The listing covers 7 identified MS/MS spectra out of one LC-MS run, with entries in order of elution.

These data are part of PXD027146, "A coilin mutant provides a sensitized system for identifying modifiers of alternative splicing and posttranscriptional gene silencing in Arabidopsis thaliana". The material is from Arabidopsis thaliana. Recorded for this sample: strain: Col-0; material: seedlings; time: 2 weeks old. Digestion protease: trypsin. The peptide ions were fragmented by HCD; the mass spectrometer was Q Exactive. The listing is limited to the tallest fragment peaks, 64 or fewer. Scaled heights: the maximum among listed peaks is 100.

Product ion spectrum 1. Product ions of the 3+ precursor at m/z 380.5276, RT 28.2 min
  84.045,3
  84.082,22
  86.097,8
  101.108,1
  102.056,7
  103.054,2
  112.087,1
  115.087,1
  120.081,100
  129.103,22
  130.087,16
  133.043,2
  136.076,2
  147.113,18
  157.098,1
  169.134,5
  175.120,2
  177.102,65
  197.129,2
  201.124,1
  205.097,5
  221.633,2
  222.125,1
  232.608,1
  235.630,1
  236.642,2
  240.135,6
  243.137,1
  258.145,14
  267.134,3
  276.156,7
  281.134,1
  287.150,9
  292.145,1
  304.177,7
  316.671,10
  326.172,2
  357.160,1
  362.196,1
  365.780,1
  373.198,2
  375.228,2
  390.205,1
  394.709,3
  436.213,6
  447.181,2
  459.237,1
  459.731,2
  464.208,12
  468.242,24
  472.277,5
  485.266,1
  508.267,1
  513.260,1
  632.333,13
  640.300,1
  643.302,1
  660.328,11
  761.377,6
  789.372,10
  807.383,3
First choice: GFFRC[Carbamidomethyl]PVEK
Posterior probability: 99%
Chemical formula: C52H78N14O13S | Backbone bonds with an ion: 7 of 8 | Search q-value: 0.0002 | Precursor neutral mass: 1138.561 Da
Peak labels:
  84.045,3 immonium E-H2O
  84.082,22 immonium K-NH3
  86.097,8 n/a
  101.108,1 immonium K
  102.056,7 immonium E
  103.054,2 n/a
  112.087,1 immonium R-NH3
  115.087,1 n/a
  120.081,100 immonium F
  129.103,22 y1-H2O
  130.087,16 y1-NH3
  133.043,2 immonium C(cam)
  136.076,2 n/a
  147.113,18 y1
  157.098,1 n/a
  169.134,5 internal PV-CO
  175.120,2 n/a
  177.102,65 a2
  197.129,2 internal PV
  201.124,1 n/a
  205.097,5 b2
  221.633,2 n/a
  222.125,1 n/a
  232.608,1 n/a
  235.630,1 n/a
  236.642,2 y4++
  240.135,6 n/a
  243.137,1 n/a
  258.145,14 y2-H2O
  267.134,3 n/a
  276.156,7 y2
  281.134,1 n/a
  287.150,9 n/a
  292.145,1 n/a
  304.177,7 internal FR
  316.671,10 n/a
  326.172,2 internal PVE
  357.160,1 internal C[Carbamidomethyl]PV
  362.196,1 n/a
  365.780,1 n/a
  373.198,2 n/a
  375.228,2 y3
  390.205,1 n/a
  394.709,3 y6++
  436.213,6 n/a
  447.181,2 n/a
  459.237,1 y7-H2O++
  459.731,2 y7-NH3++
  464.208,12 internal FRC[Carbamidomethyl]
  468.242,24 y7++
  472.277,5 y4
  485.266,1 n/a
  508.267,1 b4
  513.260,1 internal RC[Carbamidomethyl]PV
  632.333,13 n/a
  640.300,1 n/a
  643.302,1 n/a
  660.328,11 n/a
  761.377,6 n/a
  789.372,10 n/a
  807.383,3 n/a

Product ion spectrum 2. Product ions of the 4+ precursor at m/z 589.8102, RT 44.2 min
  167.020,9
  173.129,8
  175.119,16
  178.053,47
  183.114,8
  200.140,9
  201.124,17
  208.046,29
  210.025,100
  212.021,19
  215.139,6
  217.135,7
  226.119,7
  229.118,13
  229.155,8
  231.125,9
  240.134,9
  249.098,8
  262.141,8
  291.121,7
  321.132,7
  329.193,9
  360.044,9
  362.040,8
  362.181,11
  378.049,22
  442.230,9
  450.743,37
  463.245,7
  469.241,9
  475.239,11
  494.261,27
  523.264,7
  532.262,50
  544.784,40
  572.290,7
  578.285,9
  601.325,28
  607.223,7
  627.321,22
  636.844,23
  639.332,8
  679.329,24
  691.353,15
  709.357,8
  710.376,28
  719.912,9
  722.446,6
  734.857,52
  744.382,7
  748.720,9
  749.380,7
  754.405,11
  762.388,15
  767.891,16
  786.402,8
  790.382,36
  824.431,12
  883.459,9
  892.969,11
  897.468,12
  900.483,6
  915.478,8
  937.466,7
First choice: LDSQKHIDFALTSPFGGGRPGR
Posterior probability: 99%
Chemical formula: C104H162N32O31 | Backbone bonds with an ion: 12 of 21 | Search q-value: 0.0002 | Precursor neutral mass: 2355.212 Da
Peak labels:
  167.020,9 n/a
  173.129,8 n/a
  175.119,16 y1
  178.053,47 n/a
  183.114,8 n/a
  200.140,9 n/a
  201.124,17 a2
  208.046,29 n/a
  210.025,100 n/a
  212.021,19 n/a
  215.139,6 n/a
  217.135,7 n/a
  226.119,7 n/a
  229.118,13 b2
  229.155,8 n/a
  231.125,9 n/a
  240.134,9 n/a
  249.098,8 n/a
  262.141,8 n/a
  291.121,7 n/a
  321.132,7 n/a
  329.193,9 y3
  360.044,9 n/a
  362.040,8 n/a
  362.181,11 b9+++
  378.049,22 n/a
  442.230,9 y9-NH3++
  450.743,37 y9++
  463.245,7 n/a
  469.241,9 b8++
  475.239,11 n/a
  494.261,27 y10++
  523.264,7 n/a
  532.262,50 n/a
  544.784,40 y11++
  572.290,7 internal PFGGGR
  578.285,9 n/a
  601.325,28 y12++
  607.223,7 n/a
  627.321,22 n/a
  636.844,23 y13++
  639.332,8 y7-NH3
  679.329,24 n/a
  691.353,15 b6-H2O
  709.357,8 b6
  710.376,28 y14++
  719.912,9 n/a
  722.446,6 n/a
  734.857,52 n/a
  744.382,7 n/a
  748.720,9 n/a
  749.380,7 n/a
  754.405,11 n/a
  762.388,15 n/a
  767.891,16 y15++
  786.402,8 y8-NH3
  790.382,36 n/a
  824.431,12 y16++
  883.459,9 y9-NH3
  892.969,11 y17++
  897.468,12 n/a
  900.483,6 y9
  915.478,8 n/a
  937.466,7 b8

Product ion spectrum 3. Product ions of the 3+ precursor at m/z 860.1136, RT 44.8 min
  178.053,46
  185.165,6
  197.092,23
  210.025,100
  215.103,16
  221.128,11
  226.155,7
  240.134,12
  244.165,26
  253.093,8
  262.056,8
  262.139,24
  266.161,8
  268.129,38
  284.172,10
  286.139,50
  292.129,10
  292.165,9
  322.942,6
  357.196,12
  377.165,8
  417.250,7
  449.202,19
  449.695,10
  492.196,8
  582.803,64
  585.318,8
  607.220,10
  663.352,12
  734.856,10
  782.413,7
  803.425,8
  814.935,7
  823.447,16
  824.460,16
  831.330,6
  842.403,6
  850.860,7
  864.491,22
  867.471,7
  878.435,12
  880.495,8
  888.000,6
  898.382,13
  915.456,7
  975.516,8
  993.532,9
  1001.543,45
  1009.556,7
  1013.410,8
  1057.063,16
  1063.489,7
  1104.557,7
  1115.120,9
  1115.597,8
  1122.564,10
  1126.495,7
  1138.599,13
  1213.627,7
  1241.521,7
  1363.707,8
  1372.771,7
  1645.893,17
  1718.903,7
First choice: [Acetyl]-ATAYQPMKPGKAGLEEPLEQIHK
Posterior probability: 90%
Chemical formula: C115H184N30O35S | Backbone bonds with an ion: 10 of 22 | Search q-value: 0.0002 | Precursor neutral mass: 2577.319 Da
Peak labels:
  178.053,46 n/a
  185.165,6 n/a
  197.092,23 b2-H2O
  210.025,100 n/a
  215.103,16 b2
  221.128,11 n/a
  226.155,7 n/a
  240.134,12 n/a
  244.165,26 n/a
  253.093,8 n/a
  262.056,8 n/a
  262.139,24 n/a
  266.161,8 y2-H2O
  268.129,38 b3-H2O
  284.172,10 y2
  286.139,50 b3
  292.129,10 n/a
  292.165,9 n/a
  322.942,6 n/a
  357.196,12 internal PMK
  377.165,8 n/a
  417.250,7 n/a
  449.202,19 b4
  449.695,10 n/a
  492.196,8 n/a
  582.803,64 n/a
  585.318,8 n/a
  607.220,10 n/a
  663.352,12 n/a
  734.856,10 n/a
  782.413,7 n/a
  803.425,8 n/a
  814.935,7 y15-NH3++
  823.447,16 y15++
  824.460,16 n/a
  831.330,6 n/a
  842.403,6 n/a
  850.860,7 n/a
  864.491,22 y7
  867.471,7 n/a
  878.435,12 n/a
  880.495,8 n/a
  888.000,6 n/a
  898.382,13 n/a
  915.456,7 n/a
  975.516,8 y8-H2O
  993.532,9 y8
  1001.543,45 y18++
  1009.556,7 n/a
  1013.410,8 n/a
  1057.063,16 y19-NH3++
  1063.489,7 n/a
  1104.557,7 y9-H2O
  1115.120,9 n/a
  1115.597,8 n/a
  1122.564,10 y9
  1126.495,7 n/a
  1138.599,13 y20-NH3++
  1213.627,7 n/a
  1241.521,7 n/a
  1363.707,8 y12
  1372.771,7 n/a
  1645.893,17 y15
  1718.903,7 n/a

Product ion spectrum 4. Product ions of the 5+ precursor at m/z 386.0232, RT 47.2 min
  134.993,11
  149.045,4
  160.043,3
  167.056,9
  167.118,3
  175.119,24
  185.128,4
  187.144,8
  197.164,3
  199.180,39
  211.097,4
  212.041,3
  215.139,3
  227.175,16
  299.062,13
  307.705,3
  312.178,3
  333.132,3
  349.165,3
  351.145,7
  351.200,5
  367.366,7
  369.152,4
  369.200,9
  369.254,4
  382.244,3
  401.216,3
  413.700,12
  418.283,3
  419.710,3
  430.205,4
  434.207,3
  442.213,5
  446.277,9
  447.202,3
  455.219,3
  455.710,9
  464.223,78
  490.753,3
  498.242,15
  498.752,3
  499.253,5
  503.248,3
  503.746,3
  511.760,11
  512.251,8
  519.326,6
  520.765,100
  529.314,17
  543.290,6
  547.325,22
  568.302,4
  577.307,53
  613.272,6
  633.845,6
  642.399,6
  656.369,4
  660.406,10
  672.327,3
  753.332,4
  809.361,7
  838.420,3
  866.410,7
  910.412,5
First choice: KLGFTIILLTGRDEGHR
Posterior probability: 99%
Chemical formula: C86H144N26O24 | Backbone bonds with an ion: 12 of 16 | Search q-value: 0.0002 | Precursor neutral mass: 1925.080 Da
Peak labels:
  134.993,11 n/a
  149.045,4 n/a
  160.043,3 n/a
  167.056,9 n/a
  167.118,3 n/a
  175.119,24 y1
  185.128,4 n/a
  187.144,8 internal TI-CO
  197.164,3 n/a
  199.180,39 internal II-CO
  211.097,4 n/a
  212.041,3 n/a
  215.139,3 internal TI
  227.175,16 internal II
  299.062,13 n/a
  307.705,3 n/a
  312.178,3 y2
  333.132,3 n/a
  349.165,3 n/a
  351.145,7 n/a
  351.200,5 n/a
  367.366,7 n/a
  369.152,4 n/a
  369.200,9 y3
  369.254,4 n/a
  382.244,3 n/a
  401.216,3 n/a
  413.700,12 y7++
  418.283,3 a4
  419.710,3 n/a
  430.205,4 internal TGRD
  434.207,3 n/a
  442.213,5 n/a
  446.277,9 b4
  447.202,3 n/a
  455.219,3 y8-H2O++
  455.710,9 y8-NH3++
  464.223,78 y8++
  490.753,3 n/a
  498.242,15 y4
  498.752,3 n/a
  499.253,5 n/a
  503.248,3 n/a
  503.746,3 n/a
  511.760,11 y9-H2O++
  512.251,8 y9-NH3++
  519.326,6 a5
  520.765,100 y9++
  529.314,17 b5-H2O
  543.290,6 n/a
  547.325,22 b5
  568.302,4 y10-H2O++
  577.307,53 y10++
  613.272,6 y5
  633.845,6 y11++
  642.399,6 b6-H2O
  656.369,4 n/a
  660.406,10 b6
  672.327,3 n/a
  753.332,4 n/a
  809.361,7 y7-NH3
  838.420,3 n/a
  866.410,7 n/a
  910.412,5 y8-NH3

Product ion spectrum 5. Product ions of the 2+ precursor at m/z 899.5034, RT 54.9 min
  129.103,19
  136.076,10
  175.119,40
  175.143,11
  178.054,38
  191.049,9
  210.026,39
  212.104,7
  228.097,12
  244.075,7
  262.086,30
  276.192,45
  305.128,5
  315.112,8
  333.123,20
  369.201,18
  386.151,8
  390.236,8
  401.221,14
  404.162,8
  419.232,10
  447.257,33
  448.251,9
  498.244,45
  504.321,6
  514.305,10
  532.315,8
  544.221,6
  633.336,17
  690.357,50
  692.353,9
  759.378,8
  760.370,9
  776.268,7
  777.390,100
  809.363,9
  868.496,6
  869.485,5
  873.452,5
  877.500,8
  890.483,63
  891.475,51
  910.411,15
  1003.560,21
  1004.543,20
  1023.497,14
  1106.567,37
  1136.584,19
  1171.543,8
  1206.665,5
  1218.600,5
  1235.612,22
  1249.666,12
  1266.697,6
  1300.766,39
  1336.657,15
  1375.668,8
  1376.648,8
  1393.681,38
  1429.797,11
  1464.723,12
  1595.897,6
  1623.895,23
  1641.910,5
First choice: LGFTIILLTGRDEGHR
Posterior probability: 90%
Chemical formula: C80H132N24O23 | Backbone bonds with an ion: 5 of 15 | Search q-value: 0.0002 | Precursor neutral mass: 1796.992 Da
Peak labels:
  129.103,19 n/a
  136.076,10 n/a
  175.119,40 y1
  175.143,11 n/a
  178.054,38 n/a
  191.049,9 n/a
  210.026,39 n/a
  212.104,7 n/a
  228.097,12 n/a
  244.075,7 n/a
  262.086,30 n/a
  276.192,45 n/a
  305.128,5 n/a
  315.112,8 n/a
  333.123,20 n/a
  369.201,18 y3
  386.151,8 n/a
  390.236,8 n/a
  401.221,14 b4-H2O
  404.162,8 n/a
  419.232,10 b4
  447.257,33 n/a
  448.251,9 n/a
  498.244,45 y4
  504.321,6 a5
  514.305,10 b5-H2O
  532.315,8 b5
  544.221,6 n/a
  633.336,17 n/a
  690.357,50 n/a
  692.353,9 n/a
  759.378,8 n/a
  760.370,9 n/a
  776.268,7 n/a
  777.390,100 n/a
  809.363,9 y7-NH3
  868.496,6 n/a
  869.485,5 n/a
  873.452,5 n/a
  877.500,8 n/a
  890.483,63 n/a
  891.475,51 n/a
  910.411,15 y8-NH3
  1003.560,21 n/a
  1004.543,20 n/a
  1023.497,14 y9-NH3
  1106.567,37 n/a
  1136.584,19 y10-NH3
  1171.543,8 n/a
  1206.665,5 n/a
  1218.600,5 n/a
  1235.612,22 n/a
  1249.666,12 y11-NH3
  1266.697,6 y11
  1300.766,39 b12
  1336.657,15 n/a
  1375.668,8 n/a
  1376.648,8 n/a
  1393.681,38 n/a
  1429.797,11 b13
  1464.723,12 n/a
  1595.897,6 a15
  1623.895,23 b15
  1641.910,5 n/a

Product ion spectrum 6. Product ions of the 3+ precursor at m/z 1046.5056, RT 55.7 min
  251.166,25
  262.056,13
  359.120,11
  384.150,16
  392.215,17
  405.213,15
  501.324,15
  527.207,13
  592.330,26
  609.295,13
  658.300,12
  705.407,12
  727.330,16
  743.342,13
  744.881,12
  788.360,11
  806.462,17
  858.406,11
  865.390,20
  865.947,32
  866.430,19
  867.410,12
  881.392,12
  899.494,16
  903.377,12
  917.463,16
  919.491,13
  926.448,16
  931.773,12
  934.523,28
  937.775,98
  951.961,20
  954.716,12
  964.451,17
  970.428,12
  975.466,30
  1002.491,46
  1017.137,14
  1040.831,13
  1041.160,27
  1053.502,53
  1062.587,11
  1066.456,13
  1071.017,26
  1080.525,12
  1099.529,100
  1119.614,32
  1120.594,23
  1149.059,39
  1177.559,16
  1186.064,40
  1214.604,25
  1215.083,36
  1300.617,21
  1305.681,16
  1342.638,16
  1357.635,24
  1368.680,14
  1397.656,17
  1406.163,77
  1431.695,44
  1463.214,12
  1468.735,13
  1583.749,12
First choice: VNLPNGDMVGHTGDIEATVVAC[Carbamidomethyl]EAADRAVR
Posterior probability: 90%
Chemical formula: C129H213N41O46S2 | Backbone bonds with an ion: 14 of 29 | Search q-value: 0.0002 | Precursor neutral mass: 3136.495 Da
Peak labels:
  251.166,25 y4++
  262.056,13 n/a
  359.120,11 n/a
  384.150,16 internal PNGD
  392.215,17 n/a
  405.213,15 n/a
  501.324,15 y4
  527.207,13 n/a
  592.330,26 n/a
  609.295,13 y11++
  658.300,12 n/a
  705.407,12 n/a
  727.330,16 n/a
  743.342,13 n/a
  744.881,12 y14++
  788.360,11 n/a
  806.462,17 n/a
  858.406,11 n/a
  865.390,20 n/a
  865.947,32 y16++
  866.430,19 n/a
  867.410,12 n/a
  881.392,12 n/a
  899.494,16 n/a
  903.377,12 n/a
  917.463,16 n/a
  919.491,13 n/a
  926.448,16 n/a
  931.773,12 n/a
  934.523,28 n/a
  937.775,98 y27+++
  951.961,20 y18++
  954.716,12 n/a
  964.451,17 n/a
  970.428,12 n/a
  975.466,30 y28+++
  1002.491,46 y19++
  1017.137,14 n/a
  1040.831,13 precursor-NH3+++
  1041.160,27 precursor-NH3+++ isotope
  1053.502,53 n/a
  1062.587,11 n/a
  1066.456,13 n/a
  1071.017,26 y20++
  1080.525,12 n/a
  1099.529,100 y21++
  1119.614,32 n/a
  1120.594,23 n/a
  1149.059,39 y22++
  1177.559,16 n/a
  1186.064,40 n/a
  1214.604,25 y23++
  1215.083,36 n/a
  1300.617,21 y25++
  1305.681,16 n/a
  1342.638,16 n/a
  1357.635,24 y26++
  1368.680,14 n/a
  1397.656,17 y27-NH3++
  1406.163,77 y27++
  1431.695,44 n/a
  1463.214,12 n/a
  1468.735,13 n/a
  1583.749,12 n/a

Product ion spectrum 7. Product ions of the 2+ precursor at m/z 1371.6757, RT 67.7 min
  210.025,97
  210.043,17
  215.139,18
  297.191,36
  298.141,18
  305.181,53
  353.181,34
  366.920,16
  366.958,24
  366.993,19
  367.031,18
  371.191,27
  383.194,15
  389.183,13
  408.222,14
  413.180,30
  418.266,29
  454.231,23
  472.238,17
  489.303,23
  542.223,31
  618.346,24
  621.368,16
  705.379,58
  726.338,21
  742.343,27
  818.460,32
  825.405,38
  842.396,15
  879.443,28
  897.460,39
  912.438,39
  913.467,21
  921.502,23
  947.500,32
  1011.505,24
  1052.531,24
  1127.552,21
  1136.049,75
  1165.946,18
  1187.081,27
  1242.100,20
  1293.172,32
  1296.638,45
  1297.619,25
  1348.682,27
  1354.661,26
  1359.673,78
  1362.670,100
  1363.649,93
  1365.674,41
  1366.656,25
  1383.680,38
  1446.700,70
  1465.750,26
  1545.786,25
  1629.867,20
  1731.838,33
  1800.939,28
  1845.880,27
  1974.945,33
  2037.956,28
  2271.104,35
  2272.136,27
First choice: ELQTPAKENGEVSPWEELSEALSAK
Posterior probability: 99%
Chemical formula: C119H188N30O44 | Backbone bonds with an ion: 15 of 24 | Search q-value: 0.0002 | Precursor neutral mass: 2741.337 Da
Peak labels:
  210.025,97 n/a
  210.043,17 n/a
  215.139,18 a2
  297.191,36 internal PAK
  298.141,18 n/a
  305.181,53 y3
  353.181,34 b3-H2O
  366.920,16 n/a
  366.958,24 n/a
  366.993,19 n/a
  367.031,18 n/a
  371.191,27 b3
  383.194,15 n/a
  389.183,13 n/a
  408.222,14 n/a
  413.180,30 internal PWE
  418.266,29 y4
  454.231,23 b4-H2O
  472.238,17 b4
  489.303,23 y5
  542.223,31 internal PWEE
  618.346,24 y6
  621.368,16 n/a
  705.379,58 y7
  726.338,21 n/a
  742.343,27 internal PWEELS
  818.460,32 y8
  825.405,38 n/a
  842.396,15 n/a
  879.443,28 b8-H2O
  897.460,39 b8
  912.438,39 n/a
  913.467,21 n/a
  921.502,23 n/a
  947.500,32 y9
  1011.505,24 b9
  1052.531,24 n/a
  1127.552,21 y21-NH3++
  1136.049,75 y21++
  1165.946,18 n/a
  1187.081,27 n/a
  1242.100,20 y23-NH3++
  1293.172,32 n/a
  1296.638,45 b12
  1297.619,25 n/a
  1348.682,27 n/a
  1354.661,26 n/a
  1359.673,78 y12
  1362.670,100 precursor-H2O++
  1363.649,93 n/a
  1365.674,41 b13-H2O
  1366.656,25 b13-NH3
  1383.680,38 b13
  1446.700,70 y13
  1465.750,26 n/a
  1545.786,25 y14
  1629.867,20 n/a
  1731.838,33 y16
  1800.939,28 n/a
  1845.880,27 y17
  1974.945,33 y18
  2037.956,28 b18
  2271.104,35 y21
  2272.136,27 n/a